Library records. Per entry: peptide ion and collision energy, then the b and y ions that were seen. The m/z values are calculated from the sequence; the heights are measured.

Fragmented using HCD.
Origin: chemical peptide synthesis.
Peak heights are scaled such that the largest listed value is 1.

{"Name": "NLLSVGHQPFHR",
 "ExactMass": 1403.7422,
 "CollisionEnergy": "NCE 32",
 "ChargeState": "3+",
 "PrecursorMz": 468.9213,
 "ions": [[175.119,0.24,"y1"],[228.134,0.26,"b2"],[278.653,0.03,"y4 2+"],[312.178,0.05,"y2"],[341.218,0.11,"b3"],[411.212,0.18,"y6 2+"],[439.723,0.33,"y7 2+"],[459.246,0.05,"y3"],[489.257,0.19,"y8 2+"],[532.773,0.72,"y9 2+"],[556.299,1.00,"y4"],[589.315,0.65,"y10 2+"],[645.857,0.02,"y11 2+"],[684.358,0.32,"y5"],[821.417,0.09,"y6"],[878.438,0.22,"y7"],[977.506,0.04,"y8"],[1064.538,0.02,"y9"]]}

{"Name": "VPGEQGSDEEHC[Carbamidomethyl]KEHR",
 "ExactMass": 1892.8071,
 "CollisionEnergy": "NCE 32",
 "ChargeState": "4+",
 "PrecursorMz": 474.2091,
 "ions": [[175.119,0.28,"y1"],[197.128,0.08,"b2"],[254.150,0.03,"b3"],[285.161,0.01,"y4 2+"],[289.473,0.06,"y6 3+"],[312.178,0.47,"y2"],[332.487,0.02,"y7 3+"],[365.177,0.16,"y5 2+"],[375.502,0.06,"y8 3+"],[383.193,0.10,"b4"],[413.844,0.09,"y9 3+"],[433.706,0.47,"y6 2+"],[441.220,0.13,"y3"],[442.855,0.11,"y10 3+"],[461.862,0.06,"y11 3+"],[498.227,0.30,"y7 2+"],[511.251,0.06,"b5"],[562.749,0.48,"y8 2+"],[566.569,0.02,"y14 3+"],[568.273,0.09,"b6"],[569.315,0.16,"y4"],[598.920,0.61,"y15 3+"],[620.262,1.00,"y9 2+"],[663.778,0.46,"y10 2+"],[692.289,0.72,"y11 2+"],[729.346,0.32,"y5"],[756.318,0.12,"y12 2+"],[770.332,0.03,"b8"],[820.840,0.07,"y13 2+"],[849.350,0.35,"y14 2+"],[866.405,0.12,"y6"],[995.448,0.03,"y7"],[1124.490,0.01,"y8"],[1383.571,0.01,"y11"]]}

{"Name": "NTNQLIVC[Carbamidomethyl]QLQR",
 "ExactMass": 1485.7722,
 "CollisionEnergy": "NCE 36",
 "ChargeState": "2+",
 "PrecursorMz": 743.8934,
 "ions": [[175.119,0.19,"y1"],[216.098,0.36,"b2"],[303.178,0.09,"y2"],[330.141,0.10,"b3"],[416.262,0.08,"y3"],[458.199,0.16,"b4"],[544.320,0.12,"y4"],[571.283,0.08,"b5"],[704.351,0.53,"y5"],[803.419,1.00,"y6"],[916.503,0.97,"y7"],[1029.587,0.55,"y8"],[1157.646,0.20,"y9"],[1271.689,0.13,"y10"]]}

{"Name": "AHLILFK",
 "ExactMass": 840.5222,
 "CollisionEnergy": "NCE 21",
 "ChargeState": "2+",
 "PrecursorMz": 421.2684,
 "ions": [[147.113,0.25,"y1"],[209.103,1.00,"b2"],[294.181,0.19,"y2"],[322.187,0.27,"b3"],[385.750,0.84,"y6 2+"],[407.265,0.14,"y3"],[435.271,0.14,"b4"],[520.349,0.25,"y4"],[548.355,0.21,"b5"],[633.433,0.98,"y5"],[695.424,0.15,"b6"],[770.492,0.03,"y6"]]}

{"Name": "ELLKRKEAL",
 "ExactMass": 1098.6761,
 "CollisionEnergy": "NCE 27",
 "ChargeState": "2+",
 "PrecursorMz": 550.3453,
 "ions": [[132.102,0.07,"y1"],[203.139,0.08,"y2"],[243.134,0.31,"b2"],[372.740,0.08,"y6 2+"],[429.282,0.68,"y7 2+"],[449.279,0.37,"b7 2+"],[484.798,1.00,"b8 2+"],[485.824,0.49,"y8 2+"],[616.378,0.24,"y5"],[744.473,0.48,"y6"],[857.557,0.55,"y7"]]}

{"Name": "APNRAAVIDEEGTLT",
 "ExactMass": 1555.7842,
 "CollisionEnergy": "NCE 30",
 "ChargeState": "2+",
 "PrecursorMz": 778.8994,
 "ions": [[120.066,0.06,"y1"],[169.097,0.02,"b2"],[233.150,0.49,"y2"],[334.197,0.04,"y3"],[340.696,0.04,"b7 2+"],[391.219,0.03,"y4"],[397.238,0.05,"b8 2+"],[439.241,0.12,"b4"],[454.751,0.20,"b9 2+"],[510.278,0.17,"b5"],[519.272,0.29,"b10 2+"],[520.261,0.07,"y5"],[581.315,0.37,"b6"],[583.794,0.31,"b11 2+"],[612.304,0.26,"b12 2+"],[662.828,0.24,"b13 2+"],[680.384,0.83,"b7"],[719.370,0.03,"b14 2+"],[793.468,1.00,"b8"],[908.495,0.56,"b9"],[1037.537,0.40,"b10"],[1166.580,0.40,"b11"],[1223.601,0.25,"b12"],[1324.649,0.41,"b13"],[1437.733,0.02,"b14"]]}